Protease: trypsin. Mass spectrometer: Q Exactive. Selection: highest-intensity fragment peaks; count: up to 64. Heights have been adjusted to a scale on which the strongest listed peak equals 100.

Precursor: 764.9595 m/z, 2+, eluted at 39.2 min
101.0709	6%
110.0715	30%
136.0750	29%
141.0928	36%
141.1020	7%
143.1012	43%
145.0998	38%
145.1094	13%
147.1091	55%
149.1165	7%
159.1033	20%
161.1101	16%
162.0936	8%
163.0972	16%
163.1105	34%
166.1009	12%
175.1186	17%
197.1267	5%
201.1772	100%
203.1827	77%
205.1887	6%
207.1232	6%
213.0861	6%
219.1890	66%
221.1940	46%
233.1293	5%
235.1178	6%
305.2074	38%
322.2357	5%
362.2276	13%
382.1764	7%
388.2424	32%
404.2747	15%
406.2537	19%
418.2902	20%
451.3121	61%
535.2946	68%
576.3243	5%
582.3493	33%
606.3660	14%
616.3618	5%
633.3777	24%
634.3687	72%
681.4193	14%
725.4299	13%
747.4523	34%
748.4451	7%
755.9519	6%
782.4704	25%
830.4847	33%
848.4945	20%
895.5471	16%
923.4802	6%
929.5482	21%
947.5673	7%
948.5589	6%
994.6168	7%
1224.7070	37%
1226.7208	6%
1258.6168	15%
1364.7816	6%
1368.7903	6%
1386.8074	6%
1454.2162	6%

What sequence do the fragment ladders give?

In neutral form, the 2+ precursor at m/z 764.9595 has a mass of 1527.904 Da.

Beginning at water plus a proton (19.018), read the y ions from the C-terminus:
y1 451.3121: +432.2943 = K(+304.21)
y2 582.3493: +131.0372 = M
y3 681.4193: +99.0700 = V
y4 782.4704: +101.0511 = T
y5 895.5471: +113.0767 = L/I
y6 994.6168: +99.0697 = V
Taking the last y ion from MH+ leaves 534.29 = a mass that would fit E + T, or M + V, after taking off the terminal +304.21

b-ion series, N-terminus onward, starting at 1.007 (a proton):
b1 406.2537: +405.2464 = T with the terminal +304.21
b2 535.2946: +129.0409 = E
b3 634.3687: +99.0741 = V
b4 747.4523: +113.0836 = L/I
b5 848.4945: +101.0422 = T
b6 947.5673: +99.0728 = V
Whole peptide (MH+, less water) minus the last b ion: 563.33 = a mass that would fit K(+304.21) + M

We match the spectrum to [iTRAQ8plex]-TEVLTVMK[iTRAQ8plex], calculated mass 1527.916 Da. The ladders do not distinguish L from I.

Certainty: 0.99
Matched peaks: {"451.3121": "y(1)", "582.3493": "y(2)", "681.4193": "y(3)", "782.4704": "y(4)", "895.5471": "y(5)", "994.6168": "y(6)", "406.2537": "b(1)", "535.2946": "b(2)", "634.3687": "b(3)", "747.4523": "b(4)", "848.4945": "b(5)", "947.5673": "b(6)", "616.3618": "b(3)-H2O", "830.4847": "b(5)-H2O", "929.5482": "b(6)-H2O", "606.3660": "a(3)", "755.9519": "precursor-H2O++", "305.2074": "intact tag"}